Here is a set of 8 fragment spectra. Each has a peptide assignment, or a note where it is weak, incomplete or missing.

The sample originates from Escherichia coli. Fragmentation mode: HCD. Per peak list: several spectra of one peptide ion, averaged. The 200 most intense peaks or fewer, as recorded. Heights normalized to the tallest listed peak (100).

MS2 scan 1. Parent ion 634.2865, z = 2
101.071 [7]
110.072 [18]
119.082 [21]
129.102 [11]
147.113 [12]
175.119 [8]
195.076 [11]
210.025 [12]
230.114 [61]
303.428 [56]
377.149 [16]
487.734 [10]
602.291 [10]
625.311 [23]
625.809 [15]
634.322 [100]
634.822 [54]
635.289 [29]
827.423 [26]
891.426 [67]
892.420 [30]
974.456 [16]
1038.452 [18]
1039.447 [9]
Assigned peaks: 147.113 (y1 +K), 891.426 (y8), 1038.452 (y9 +M[+15.9949]), 230.114 (b2 +TQ), 377.149 (b3 +M[+15.9949]), 129.102 (y1-H2O), 827.423 (y8-CH4SO), 974.456 (y9-CH4SO), 602.291 (precursor-CH4SO++), 101.071 (imm Q), 892.420 (y8 isotope), 1039.447 (y9 isotope)
Candidate: TQM[+15.9949]PSM[+15.9949]NEAVK 0.90

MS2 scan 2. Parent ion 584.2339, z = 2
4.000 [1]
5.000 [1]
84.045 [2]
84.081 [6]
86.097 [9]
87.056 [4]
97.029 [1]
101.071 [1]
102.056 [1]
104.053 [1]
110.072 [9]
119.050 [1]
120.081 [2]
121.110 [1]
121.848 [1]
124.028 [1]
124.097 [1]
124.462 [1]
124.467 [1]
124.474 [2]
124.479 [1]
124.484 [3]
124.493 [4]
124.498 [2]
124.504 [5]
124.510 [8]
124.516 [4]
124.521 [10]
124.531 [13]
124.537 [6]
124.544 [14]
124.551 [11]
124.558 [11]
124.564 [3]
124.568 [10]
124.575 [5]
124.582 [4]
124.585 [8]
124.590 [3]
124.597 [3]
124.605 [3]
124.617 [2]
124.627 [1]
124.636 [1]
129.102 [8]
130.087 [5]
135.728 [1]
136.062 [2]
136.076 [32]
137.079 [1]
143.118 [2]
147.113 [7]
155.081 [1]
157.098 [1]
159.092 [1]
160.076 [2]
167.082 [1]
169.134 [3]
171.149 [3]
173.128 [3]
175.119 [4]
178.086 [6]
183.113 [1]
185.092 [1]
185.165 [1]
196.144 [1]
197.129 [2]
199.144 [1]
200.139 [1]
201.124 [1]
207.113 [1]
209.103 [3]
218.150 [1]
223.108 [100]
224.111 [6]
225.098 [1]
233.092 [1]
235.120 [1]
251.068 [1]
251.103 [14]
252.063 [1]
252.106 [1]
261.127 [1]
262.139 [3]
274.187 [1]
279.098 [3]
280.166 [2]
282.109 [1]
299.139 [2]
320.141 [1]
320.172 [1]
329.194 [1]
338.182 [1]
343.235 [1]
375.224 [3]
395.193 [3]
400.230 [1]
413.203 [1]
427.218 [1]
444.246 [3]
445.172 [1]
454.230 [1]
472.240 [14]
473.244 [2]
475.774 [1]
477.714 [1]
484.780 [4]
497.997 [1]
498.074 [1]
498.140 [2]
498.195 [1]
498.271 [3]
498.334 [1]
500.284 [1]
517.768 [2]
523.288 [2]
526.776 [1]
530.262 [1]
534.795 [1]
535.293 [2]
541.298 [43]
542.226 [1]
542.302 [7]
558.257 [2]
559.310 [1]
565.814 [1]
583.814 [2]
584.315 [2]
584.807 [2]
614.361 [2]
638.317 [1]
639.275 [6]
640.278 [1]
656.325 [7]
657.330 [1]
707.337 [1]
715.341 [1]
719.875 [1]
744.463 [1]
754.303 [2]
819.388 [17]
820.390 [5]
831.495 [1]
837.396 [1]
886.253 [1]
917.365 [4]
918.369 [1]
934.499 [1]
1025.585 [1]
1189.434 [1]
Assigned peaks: 147.113 (y1 +K), 262.139 (y2 +D), 375.224 (y3 +I), 542.226 (y4 +S[+79.9663]), 639.275 (y5 +P), 320.141 (y5++), 754.303 (y6 +D), 917.365 (y7 +Y), 251.103 (b2 +SY), 129.102 (y1-H2O), 130.087 (y1-NH3), 444.246 (y4-H3PO4), 541.298 (y5-H3PO4), 656.325 (y6-H3PO4), 819.388 (y7-H3PO4), 233.092 (b2-H2O), 223.108 (a2), 279.098 (internal YD), 84.081 (imm K-NH3), 86.097 (imm L/I), 136.076 (imm Y), 137.079 (imm Y isotope), 224.111 (a2 isotope), 252.106 (b2 isotope), 542.302 (y5-H3PO4 isotope), 640.278 (y5 isotope), 657.330 (y6-H3PO4 isotope), 820.390 (y7-H3PO4 isotope), 918.369 (y7 isotope)
Candidate: SYYDPS[+79.9663]IDK 0.99

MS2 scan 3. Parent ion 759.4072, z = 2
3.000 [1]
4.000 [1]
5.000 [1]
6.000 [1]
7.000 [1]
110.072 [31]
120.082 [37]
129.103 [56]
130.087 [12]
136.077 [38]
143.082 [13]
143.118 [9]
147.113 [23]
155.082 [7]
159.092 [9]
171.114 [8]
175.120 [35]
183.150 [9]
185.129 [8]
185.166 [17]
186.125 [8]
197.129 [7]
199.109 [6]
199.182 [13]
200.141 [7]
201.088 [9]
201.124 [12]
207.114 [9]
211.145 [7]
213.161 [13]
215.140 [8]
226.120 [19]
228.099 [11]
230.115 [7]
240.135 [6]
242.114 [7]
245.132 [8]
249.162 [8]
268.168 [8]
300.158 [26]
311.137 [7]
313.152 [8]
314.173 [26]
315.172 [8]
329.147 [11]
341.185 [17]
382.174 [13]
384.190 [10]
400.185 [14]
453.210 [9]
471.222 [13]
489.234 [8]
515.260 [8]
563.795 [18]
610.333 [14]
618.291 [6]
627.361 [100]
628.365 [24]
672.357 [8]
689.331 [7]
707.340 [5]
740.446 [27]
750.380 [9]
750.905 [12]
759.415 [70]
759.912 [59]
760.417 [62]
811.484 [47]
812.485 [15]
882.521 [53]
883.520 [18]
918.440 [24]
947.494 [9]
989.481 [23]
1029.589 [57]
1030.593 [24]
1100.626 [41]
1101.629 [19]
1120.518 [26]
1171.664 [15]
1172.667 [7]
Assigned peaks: 175.120 (y1 +R), 627.361 (y5), 740.446 (y6 +I), 811.484 (y7 +A), 882.521 (y8 +A), 1029.589 (y9 +F), 1100.626 (y10 +A), 1171.664 (y11 +A), 489.234 (b6), 707.340 (b8 +FA), 610.333 (y5-NH3), 228.099 (b3-H2O), 329.147 (b4-H2O), 400.185 (b5-H2O), 471.222 (b6-H2O), 618.291 (b7-H2O), 689.331 (b8-H2O), 750.905 (precursor-NH3++), 759.415 (precursor++), 143.082 (internal AA), 183.150 (internal IP-CO), 185.129 (internal AI), 211.145 (internal IP), 226.120 (internal PQ), 315.172 (internal ATAA), 120.082 (imm F), 628.365 (y5 isotope), 759.912 (precursor++ isotope), 760.417 (precursor++ 2nd isotope), 812.485 (y7 isotope), 883.520 (y8 isotope), 1030.593 (y9 isotope), 1101.629 (y10 isotope), 1172.667 (y11 isotope)
Candidate: SSATAAFAAIPQNIR 0.99

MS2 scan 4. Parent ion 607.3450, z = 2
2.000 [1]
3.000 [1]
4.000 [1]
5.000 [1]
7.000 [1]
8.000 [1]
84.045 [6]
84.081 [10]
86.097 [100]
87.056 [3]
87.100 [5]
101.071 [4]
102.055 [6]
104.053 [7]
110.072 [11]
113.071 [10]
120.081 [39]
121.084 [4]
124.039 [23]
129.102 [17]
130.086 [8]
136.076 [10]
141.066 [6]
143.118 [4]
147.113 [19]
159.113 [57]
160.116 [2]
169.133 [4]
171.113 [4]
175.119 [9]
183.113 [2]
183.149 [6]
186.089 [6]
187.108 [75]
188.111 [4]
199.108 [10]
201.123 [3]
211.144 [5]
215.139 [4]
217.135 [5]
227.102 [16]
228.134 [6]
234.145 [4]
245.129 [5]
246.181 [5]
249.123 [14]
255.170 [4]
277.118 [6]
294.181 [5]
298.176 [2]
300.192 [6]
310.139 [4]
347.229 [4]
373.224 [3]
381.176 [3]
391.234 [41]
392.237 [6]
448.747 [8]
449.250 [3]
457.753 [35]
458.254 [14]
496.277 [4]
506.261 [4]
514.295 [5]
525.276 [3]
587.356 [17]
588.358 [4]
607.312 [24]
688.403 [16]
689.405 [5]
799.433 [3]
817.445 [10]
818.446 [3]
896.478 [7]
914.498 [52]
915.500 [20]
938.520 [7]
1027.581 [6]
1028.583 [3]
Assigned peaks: 147.113 (y1 +K), 294.181 (y2 +F), 391.234 (y3 +P), 587.356 (y5 +PV), 688.403 (y6 +T), 817.445 (y7 +E), 914.498 (y8 +P), 457.753 (y8++), 1027.581 (y9 +L), 514.295 (y9++), 187.108 (b2 +SV), 300.192 (b3 +L), 129.102 (y1-H2O), 130.086 (y1-NH3), 373.224 (y3-H2O), 799.433 (y7-H2O), 448.747 (y8-H2O++), 159.113 (a2), 171.113 (internal TP-CO), 183.149 (internal LP-CO), 199.108 (internal TP), 211.144 (internal LP), 217.135 (internal PF-CO), 227.102 (internal PE), 245.129 (internal PF), 298.176 (internal TPV), 84.045 (imm E-H2O), 84.081 (imm K-NH3), 86.097 (imm L/I), 102.055 (imm E), 120.081 (imm F), 87.100 (imm L/I isotope), 121.084 (imm F isotope), 160.116 (a2 isotope), 188.111 (b2 isotope), 392.237 (y3 isotope), 449.250 (y8-H2O++ isotope), 458.254 (y8++ isotope), 588.358 (y5 isotope), 689.405 (y6 isotope), 818.446 (y7 isotope), 915.500 (y8 isotope), 1028.583 (y9 isotope)
Candidate: SVLPETPVPFK 0.99

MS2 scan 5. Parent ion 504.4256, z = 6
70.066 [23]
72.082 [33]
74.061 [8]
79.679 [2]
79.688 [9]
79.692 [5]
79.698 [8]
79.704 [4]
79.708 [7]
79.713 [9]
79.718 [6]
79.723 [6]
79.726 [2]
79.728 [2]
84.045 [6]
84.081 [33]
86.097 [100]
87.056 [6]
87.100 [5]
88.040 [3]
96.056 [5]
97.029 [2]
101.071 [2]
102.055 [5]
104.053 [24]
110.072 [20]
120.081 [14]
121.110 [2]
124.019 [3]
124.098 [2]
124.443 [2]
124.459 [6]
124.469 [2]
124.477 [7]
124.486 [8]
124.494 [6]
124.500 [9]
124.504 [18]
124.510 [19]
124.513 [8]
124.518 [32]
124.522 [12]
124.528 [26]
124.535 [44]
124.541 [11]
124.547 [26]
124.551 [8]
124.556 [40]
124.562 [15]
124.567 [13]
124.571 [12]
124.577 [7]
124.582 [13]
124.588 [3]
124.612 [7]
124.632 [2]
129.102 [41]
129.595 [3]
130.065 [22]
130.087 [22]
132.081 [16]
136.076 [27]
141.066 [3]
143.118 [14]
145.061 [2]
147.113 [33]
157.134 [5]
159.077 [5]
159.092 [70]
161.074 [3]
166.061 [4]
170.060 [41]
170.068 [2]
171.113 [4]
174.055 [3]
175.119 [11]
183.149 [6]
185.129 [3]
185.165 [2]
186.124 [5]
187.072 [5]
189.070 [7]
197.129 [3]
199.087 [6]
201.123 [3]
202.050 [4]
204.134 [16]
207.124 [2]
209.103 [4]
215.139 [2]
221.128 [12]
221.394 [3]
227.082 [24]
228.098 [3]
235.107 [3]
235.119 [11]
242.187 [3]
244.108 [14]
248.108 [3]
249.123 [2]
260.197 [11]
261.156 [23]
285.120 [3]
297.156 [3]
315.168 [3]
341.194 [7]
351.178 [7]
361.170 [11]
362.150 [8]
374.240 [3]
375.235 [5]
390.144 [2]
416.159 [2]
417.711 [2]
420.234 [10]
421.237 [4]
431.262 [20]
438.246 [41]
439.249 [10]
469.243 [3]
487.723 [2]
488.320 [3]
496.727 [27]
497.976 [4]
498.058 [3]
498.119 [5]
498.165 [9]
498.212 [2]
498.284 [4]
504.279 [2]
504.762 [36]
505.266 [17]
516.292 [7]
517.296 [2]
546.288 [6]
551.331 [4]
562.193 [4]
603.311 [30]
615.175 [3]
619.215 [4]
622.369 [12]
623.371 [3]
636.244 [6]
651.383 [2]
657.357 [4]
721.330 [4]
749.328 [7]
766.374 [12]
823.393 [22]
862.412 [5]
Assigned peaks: 147.113 (y1 +K), 74.061 (y1++), 261.156 (y2 +N), 374.240 (y3 +I), 431.262 (y4 +G), 546.288 (y5 +D), 603.311 (y6 +G), 215.139 (b2 +TL), 129.102 (y1-H2O), 130.087 (y1-NH3), 197.129 (b2-H2O), 297.156 (internal VSQ-H2O), 315.168 (internal VSQ), 70.066 (imm P), 72.082 (imm V), 84.045 (imm Q-NH3), 84.081 (imm K-NH3), 86.097 (imm L/I), 87.056 (imm N), 88.040 (imm D), 101.071 (imm Q), 104.053 (imm M), 110.072 (imm H), 120.081 (imm F), 136.076 (imm Y), 87.100 (imm L/I isotope)
Candidate: TLPVYFNRM[+15.9949]M[+15.9949]DVSQDILIIHGDGINK 0.60

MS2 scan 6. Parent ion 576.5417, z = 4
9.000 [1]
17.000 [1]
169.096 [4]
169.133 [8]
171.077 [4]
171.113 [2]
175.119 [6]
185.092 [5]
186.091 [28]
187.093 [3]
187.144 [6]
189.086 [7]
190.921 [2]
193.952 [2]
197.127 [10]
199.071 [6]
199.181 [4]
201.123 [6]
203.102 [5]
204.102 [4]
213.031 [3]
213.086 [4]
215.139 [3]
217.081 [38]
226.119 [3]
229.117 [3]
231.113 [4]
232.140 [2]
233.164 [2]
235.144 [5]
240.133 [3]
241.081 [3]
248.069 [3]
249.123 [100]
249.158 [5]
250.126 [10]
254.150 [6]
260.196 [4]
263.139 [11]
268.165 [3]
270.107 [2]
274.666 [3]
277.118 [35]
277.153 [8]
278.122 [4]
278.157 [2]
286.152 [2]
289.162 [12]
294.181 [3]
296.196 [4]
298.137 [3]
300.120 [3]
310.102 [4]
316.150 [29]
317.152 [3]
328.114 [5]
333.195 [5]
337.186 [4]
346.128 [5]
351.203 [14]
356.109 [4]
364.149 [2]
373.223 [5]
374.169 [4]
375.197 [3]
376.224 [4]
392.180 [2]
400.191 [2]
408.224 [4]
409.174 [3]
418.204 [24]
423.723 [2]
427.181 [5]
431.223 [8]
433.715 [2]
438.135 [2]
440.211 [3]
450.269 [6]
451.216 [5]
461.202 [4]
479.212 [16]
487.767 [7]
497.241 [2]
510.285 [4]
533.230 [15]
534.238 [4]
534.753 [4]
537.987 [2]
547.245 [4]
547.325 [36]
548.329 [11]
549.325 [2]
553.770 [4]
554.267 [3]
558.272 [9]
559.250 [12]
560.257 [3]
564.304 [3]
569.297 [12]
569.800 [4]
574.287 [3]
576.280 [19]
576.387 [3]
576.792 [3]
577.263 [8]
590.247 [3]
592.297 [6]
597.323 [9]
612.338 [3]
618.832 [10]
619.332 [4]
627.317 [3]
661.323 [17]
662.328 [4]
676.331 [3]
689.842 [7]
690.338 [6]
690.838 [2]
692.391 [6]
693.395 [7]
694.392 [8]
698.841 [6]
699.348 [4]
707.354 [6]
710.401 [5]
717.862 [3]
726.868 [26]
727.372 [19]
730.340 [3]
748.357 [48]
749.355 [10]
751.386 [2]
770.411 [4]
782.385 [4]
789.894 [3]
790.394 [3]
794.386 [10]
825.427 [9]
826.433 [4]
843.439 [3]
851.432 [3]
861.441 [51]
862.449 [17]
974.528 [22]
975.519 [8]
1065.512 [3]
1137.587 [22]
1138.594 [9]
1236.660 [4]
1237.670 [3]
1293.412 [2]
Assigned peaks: 294.181 (y2 +FK), 351.203 (y3 +G), 450.269 (y4 +V), 547.325 (y5 +P), 707.354 (y6 +C[+57.0215]), 794.386 (y7 +S), 203.102 (b2 +TT), 392.180 (b7++), 534.753 (b9++ +RE), 698.841 (b13++), 277.153 (y2-NH3), 333.195 (y3-H2O), 185.092 (b2-H2O), 661.323 (b12-H2O++), 689.842 (b13-H2O++), 789.894 (b15-H2O++), 278.157 (y2-NH3 isotope), 548.329 (y5 isotope), 549.325 (y5 2nd isotope), 690.338 (b13-H2O++ isotope), 690.838 (b13-H2O++ 2nd isotope), 699.348 (b13++ isotope), 790.394 (b15-H2O++ isotope)
Candidate: TTESQVHRELASGLSC[+57.0215]PVGFK 0.99

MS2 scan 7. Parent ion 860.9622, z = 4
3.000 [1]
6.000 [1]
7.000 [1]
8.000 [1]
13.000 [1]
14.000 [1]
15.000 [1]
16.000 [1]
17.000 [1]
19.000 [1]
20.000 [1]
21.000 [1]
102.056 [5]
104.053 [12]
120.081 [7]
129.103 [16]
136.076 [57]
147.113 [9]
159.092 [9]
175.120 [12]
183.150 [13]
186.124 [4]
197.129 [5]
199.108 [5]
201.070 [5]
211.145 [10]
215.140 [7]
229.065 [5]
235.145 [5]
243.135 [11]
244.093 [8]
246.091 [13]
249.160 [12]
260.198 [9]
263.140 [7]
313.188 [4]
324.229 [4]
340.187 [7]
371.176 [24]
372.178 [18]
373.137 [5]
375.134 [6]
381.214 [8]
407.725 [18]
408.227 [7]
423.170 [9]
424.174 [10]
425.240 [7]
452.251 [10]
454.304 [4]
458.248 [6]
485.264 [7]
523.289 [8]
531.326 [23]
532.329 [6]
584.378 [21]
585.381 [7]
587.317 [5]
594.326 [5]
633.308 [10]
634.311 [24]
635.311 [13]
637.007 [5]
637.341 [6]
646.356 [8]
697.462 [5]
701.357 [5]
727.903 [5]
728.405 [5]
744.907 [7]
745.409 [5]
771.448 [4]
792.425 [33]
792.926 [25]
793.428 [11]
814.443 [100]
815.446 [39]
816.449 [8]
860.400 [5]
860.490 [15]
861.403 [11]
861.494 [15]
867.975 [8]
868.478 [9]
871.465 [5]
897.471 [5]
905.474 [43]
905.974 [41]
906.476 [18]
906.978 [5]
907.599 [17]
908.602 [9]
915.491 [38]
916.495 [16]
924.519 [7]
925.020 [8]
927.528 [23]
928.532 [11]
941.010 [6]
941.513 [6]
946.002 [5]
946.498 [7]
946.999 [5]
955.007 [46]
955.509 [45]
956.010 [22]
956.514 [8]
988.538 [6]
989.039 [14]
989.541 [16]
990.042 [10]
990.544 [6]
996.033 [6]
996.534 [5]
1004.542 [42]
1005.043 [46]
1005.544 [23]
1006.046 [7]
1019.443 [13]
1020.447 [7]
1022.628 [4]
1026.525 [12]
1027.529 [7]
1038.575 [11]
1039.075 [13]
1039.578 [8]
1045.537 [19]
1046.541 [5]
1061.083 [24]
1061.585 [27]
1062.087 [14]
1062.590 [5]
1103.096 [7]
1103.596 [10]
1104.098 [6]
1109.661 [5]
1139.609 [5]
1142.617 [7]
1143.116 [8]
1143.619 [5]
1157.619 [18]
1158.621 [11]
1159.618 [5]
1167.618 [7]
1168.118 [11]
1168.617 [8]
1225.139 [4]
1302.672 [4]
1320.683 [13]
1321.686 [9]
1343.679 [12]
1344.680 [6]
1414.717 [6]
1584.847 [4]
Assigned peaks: 175.120 (y1 +R), 531.326 (y5), 646.356 (y6 +D), 915.491 (y9 +TPA), 458.248 (y9++), 1157.619 (y11 +LE), 1320.683 (y12 +Y), 587.317 (b5), 701.357 (b6 +N), 814.443 (b7 +L), 407.725 (b7++), 927.528 (b8 +L), 727.903 (b13++), 792.425 (b14++ +E), 905.474 (b16++ +PE), 955.007 (b17++ +V), 637.007 (b17+++), 1004.542 (b18++ +V), 1061.083 (b19++ +L), 1142.617 (b20++ +Y), 186.124 (y3-H2O++), 1026.525 (y10-H2O), 1139.609 (y11-H2O), 1302.672 (y12-H2O), 946.002 (b17-H2O++), 946.498 (b17-NH3++), 996.033 (b18-NH3++), 197.129 (internal TL-H2O), 199.108 (internal TP), 215.140 (internal TL), 243.135 (internal LE), 244.093 (internal EN), 425.240 (internal PEVV), 454.304 (internal LNLL), 102.056 (imm E), 136.076 (imm Y), 408.227 (b7++ isotope), 532.329 (y5 isotope), 637.341 (b17+++ isotope), 728.405 (b13++ isotope), 792.926 (b14++ isotope), 793.428 (b14++ 2nd isotope), 815.446 (b7 isotope), 816.449 (b7 2nd isotope), 905.974 (b16++ isotope), 906.476 (b16++ 2nd isotope), 906.978 (b16++ 3rd isotope), 916.495 (y9 isotope), 928.532 (b8 isotope), 946.999 (b17-NH3++ isotope), 955.509 (b17++ isotope), 956.010 (b17++ 2nd isotope), 956.514 (b17++ 3rd isotope), 996.534 (b18-NH3++ isotope), 1005.043 (b18++ isotope), 1005.544 (b18++ 2nd isotope), 1006.046 (b18++ 3rd isotope), 1027.529 (y10-H2O isotope), 1061.585 (b19++ isotope), 1062.087 (b19++ 2nd isotope), 1062.590 (b19++ 3rd isotope), 1143.116 (b20++ isotope), 1143.619 (b20++ 2nd isotope), 1158.621 (y11 isotope), 1159.618 (y11 2nd isotope), 1321.686 (y12 isotope)
Candidate: SRETLNLLKENGVEPEVVLYLETPADAATLR 0.99

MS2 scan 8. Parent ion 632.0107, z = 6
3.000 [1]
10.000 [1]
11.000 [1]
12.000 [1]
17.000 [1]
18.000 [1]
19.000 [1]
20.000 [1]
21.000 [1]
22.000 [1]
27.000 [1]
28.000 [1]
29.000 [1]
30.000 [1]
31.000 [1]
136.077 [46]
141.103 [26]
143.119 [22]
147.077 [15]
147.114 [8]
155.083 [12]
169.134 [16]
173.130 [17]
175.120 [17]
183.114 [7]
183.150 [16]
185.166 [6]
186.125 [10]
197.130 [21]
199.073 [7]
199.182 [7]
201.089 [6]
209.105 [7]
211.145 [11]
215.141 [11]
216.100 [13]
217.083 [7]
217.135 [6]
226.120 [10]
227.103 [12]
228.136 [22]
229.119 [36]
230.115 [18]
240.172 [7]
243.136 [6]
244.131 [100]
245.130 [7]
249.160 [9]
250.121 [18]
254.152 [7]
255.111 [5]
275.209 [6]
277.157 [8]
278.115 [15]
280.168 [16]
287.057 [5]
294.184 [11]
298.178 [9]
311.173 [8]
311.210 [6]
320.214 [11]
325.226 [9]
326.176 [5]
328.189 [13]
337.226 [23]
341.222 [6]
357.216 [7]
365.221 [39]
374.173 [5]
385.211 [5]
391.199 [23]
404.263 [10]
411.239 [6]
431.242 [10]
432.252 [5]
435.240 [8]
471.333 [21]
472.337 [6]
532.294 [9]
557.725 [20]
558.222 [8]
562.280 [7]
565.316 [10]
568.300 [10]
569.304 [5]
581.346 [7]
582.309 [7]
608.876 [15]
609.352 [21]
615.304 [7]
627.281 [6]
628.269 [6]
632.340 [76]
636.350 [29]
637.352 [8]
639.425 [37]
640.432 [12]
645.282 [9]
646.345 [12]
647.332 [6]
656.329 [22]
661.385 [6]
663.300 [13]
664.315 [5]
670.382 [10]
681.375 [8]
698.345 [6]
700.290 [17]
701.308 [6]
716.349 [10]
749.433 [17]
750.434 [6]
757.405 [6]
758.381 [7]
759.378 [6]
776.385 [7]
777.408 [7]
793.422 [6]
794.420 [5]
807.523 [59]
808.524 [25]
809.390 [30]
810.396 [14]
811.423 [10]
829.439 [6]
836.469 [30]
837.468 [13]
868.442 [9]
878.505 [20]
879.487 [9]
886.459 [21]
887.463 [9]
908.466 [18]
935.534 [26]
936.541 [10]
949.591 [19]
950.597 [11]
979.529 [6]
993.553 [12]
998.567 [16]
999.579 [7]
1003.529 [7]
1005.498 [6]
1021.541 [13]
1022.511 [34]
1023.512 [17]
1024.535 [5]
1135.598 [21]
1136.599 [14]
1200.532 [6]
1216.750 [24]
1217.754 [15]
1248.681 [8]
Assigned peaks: 147.114 (y1 +K), 275.209 (y2 +K), 471.333 (y4 +PV), 639.425 (y6 +PA), 320.214 (y6++), 807.523 (y8 +PA), 404.263 (y8++), 949.591 (y10 +AA), 1216.750 (y13 +PAV), 608.876 (y13++), 216.100 (b2 +TN), 663.300 (b7), 776.385 (b8 +L), 199.073 (b2-NH3), 645.282 (b7-H2O), 758.381 (b8-H2O), 472.337 (y4 isotope), 640.432 (y6 isotope), 759.378 (b8-H2O isotope), 808.524 (y8 isotope), 950.597 (y10 isotope), 1217.754 (y13 isotope)
Candidate: TNSSSSVLVGPLFGSSAPAPVTVGN[+0.9840]TAAPAVAAPAPAPVKK 0.90